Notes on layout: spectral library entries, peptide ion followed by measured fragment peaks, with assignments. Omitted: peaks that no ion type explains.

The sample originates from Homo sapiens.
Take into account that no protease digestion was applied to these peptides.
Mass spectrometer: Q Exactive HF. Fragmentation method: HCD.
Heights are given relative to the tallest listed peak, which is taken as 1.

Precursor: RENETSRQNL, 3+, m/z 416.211
[87.0560]=0.21 Imm-N
[101.0715]=0.18 Imm-Q
[102.0555]=0.58 Imm-E
[112.0873]=0.17 Imm-R-NH3
[132.1022]=0.40 y1
[286.1509]=0.26 b2
[372.1995]=0.15 a3
[400.1944]=0.77 b3
[437.2123]=0.29 b7²⁺
[501.2424]=0.46 b8²⁺
[529.2373]=0.58 b4
[549.2596]=0.13 b9-H2O²⁺
[549.7512]=0.44 b9-NH3²⁺
[558.2639]=1.00 b9²⁺
[600.3086]=0.22 y5-NH3
[617.3371]=0.60 y5
[701.3577]=0.09 y6-NH3
[718.3859]=0.15 y6
Certainty: 99%

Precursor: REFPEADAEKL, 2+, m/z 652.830
[101.1080]=0.05 Imm-K
[102.0556]=0.21 Imm-E
[112.0876]=0.05 Imm-R-NH3
[120.0812]=0.36 Imm-F
[132.1023]=0.05 y1
[243.1709]=0.13 y2-NH3
[260.1974]=0.62 y2
[286.1516]=0.06 b2
[365.6799]=0.05 b6²⁺
[371.2296]=0.05 y3-H2O
[389.2396]=0.06 y3
[413.1674]=0.04 internal PEAD
[423.1936]=0.08 b7²⁺
[433.2203]=0.17 b3
[460.2773]=0.11 y4
[578.2758]=0.04 b10-H2O²⁺
[643.8232]=0.13 p-H2O²⁺
[659.3166]=0.17 b5
[730.3538]=0.10 b6
[828.3541]=0.05 b7-NH3
[845.3799]=0.73 b7
[916.4190]=0.34 b8
[1017.4637]=0.31 a9
[1027.4485]=0.04 b9-H2O
[1028.4395]=0.06 b9-NH3
[1045.4604]=1.00 b9
[1173.5564]=0.04 b10
Certainty: 99%

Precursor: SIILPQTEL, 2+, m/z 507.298
[74.0608]=0.06 Imm-T
[84.0450]=0.10 Imm-E-H2O
[86.0971]=0.81 Imm-L/I
[101.0716]=0.06 Imm-Q
[102.0555]=0.23 Imm-E
[132.1022]=0.40 y1
[173.1288]=1.00 a2
[198.1240]=0.04 internal PQ-CO
[199.1811]=0.07 internal II-CO
[201.1236]=0.58 b2
[203.1027]=0.07 internal TE-CO
[213.0875]=0.04 internal TE-H2O
[226.1189]=0.38 internal PQ
[227.1761]=0.04 internal II
[230.1136]=0.02 internal QT
[231.0981]=0.13 internal TE
[243.1342]=0.18 y2-H2O
[261.1453]=0.03 y2
[296.1967]=0.02 b3-H2O
[309.1562]=0.19 internal PQT-H2O
[314.2078]=0.37 b3
[327.1668]=0.17 internal PQT
[344.1810]=0.03 y3-H2O
[362.1930]=0.03 y3
[427.2926]=0.06 b4
[456.2088]=0.15 internal PQTE
[569.2952]=0.11 y5-H2O
[587.3043]=0.21 y5
[700.3890]=0.02 y6
Certainty: 99%

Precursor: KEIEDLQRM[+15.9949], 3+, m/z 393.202
[84.0451]=0.22 Imm-E-H2O
[84.0815]=0.30 Imm-K-NH3
[86.0971]=1.00 Imm-L/I
[88.0399]=0.13 Imm-D
[101.0716]=0.07 Imm-Q
[101.1080]=0.05 a1
[102.0556]=0.16 Imm-E
[166.0533]=0.06 y1
[215.1395]=0.04 internal EI-CO
[217.0972]=0.04 y3-NH3²⁺
[240.1348]=0.19 b2-H2O
[241.1185]=0.05 b2-NH3
[243.1345]=0.05 internal EI
[258.1426]=0.09 b2
[258.1579]=0.18 y2-CH4SO
[282.1535]=0.06 y4²⁺
[285.1684]=0.07 internal QR
[322.1548]=0.32 y2
[353.2184]=0.10 b3-H2O
[358.1614]=0.05 internal IED
[371.2296]=0.30 b3
[386.2152]=0.43 y3-CH4SO
[432.2029]=0.07 y3-H2O
[433.1869]=0.33 y3-NH3
[450.2136]=0.78 y3
[482.2637]=0.05 b4-H2O
[499.3005]=0.08 y4-CH4SO
[500.2731]=0.11 b4
[563.2975]=0.11 y4
[597.2889]=0.18 b5-H2O
[614.3267]=0.07 y5-CH4SO
[615.2991]=0.54 b5
Certainty: 99%

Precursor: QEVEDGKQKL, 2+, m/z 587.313
[84.0451]=0.34 Imm-E-H2O
[84.0815]=1.00 Imm-K-NH3
[86.0971]=0.30 Imm-L/I
[88.0400]=0.04 Imm-D
[101.0715]=0.23 a1
[102.0555]=0.10 Imm-E
[132.1023]=0.06 y1
[230.1138]=0.10 a2
[240.0979]=0.08 b2-H2O
[241.0822]=0.07 b2-NH3
[258.1090]=0.13 b2
[260.1975]=0.10 y2
[301.1512]=0.03 internal DGK
[339.1667]=0.04 b3-H2O
[340.1499]=0.07 b3-NH3
[371.2301]=0.04 y3-NH3
[512.7582]=0.08 b9-H2O²⁺
[521.7632]=0.04 b9²⁺
[573.3725]=0.08 y5
[578.3043]=0.23 p-H2O²⁺
[578.7999]=0.23 p-NH3²⁺
[583.2378]=0.04 b5-H2O
[688.4023]=0.06 y6
[817.4424]=0.05 y7
[916.5101]=0.08 y8
Certainty: 99%